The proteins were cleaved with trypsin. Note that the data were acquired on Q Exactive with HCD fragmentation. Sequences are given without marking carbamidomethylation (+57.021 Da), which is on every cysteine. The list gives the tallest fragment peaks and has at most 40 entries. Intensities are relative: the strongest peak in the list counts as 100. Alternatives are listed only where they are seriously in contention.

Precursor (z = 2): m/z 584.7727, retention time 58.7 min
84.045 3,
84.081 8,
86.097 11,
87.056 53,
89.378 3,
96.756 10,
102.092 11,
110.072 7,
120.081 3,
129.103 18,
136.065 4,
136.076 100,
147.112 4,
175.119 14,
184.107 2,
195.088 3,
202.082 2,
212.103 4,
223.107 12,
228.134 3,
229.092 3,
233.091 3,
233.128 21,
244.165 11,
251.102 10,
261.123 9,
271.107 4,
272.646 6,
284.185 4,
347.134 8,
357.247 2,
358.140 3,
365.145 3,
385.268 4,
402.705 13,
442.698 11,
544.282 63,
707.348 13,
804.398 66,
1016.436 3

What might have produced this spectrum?
YSNPYPSNAR, 0.99

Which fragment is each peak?
175.119 = y1, 544.282 = y5, 272.646 = y5 2+, 707.348 = y6, 804.398 = y7, 402.705 = y7 2+, 251.102 = b2, 365.145 = b3, 233.091 = b2-H2O, 347.134 = b3-H2O, 223.107 = a2, 184.107 = internal NP-CO, 202.082 = internal SN, 212.103 = internal NP, 233.128 = internal PY-CO, 261.123 = internal PY, 87.056 = N immonium, 136.076 = Y immonium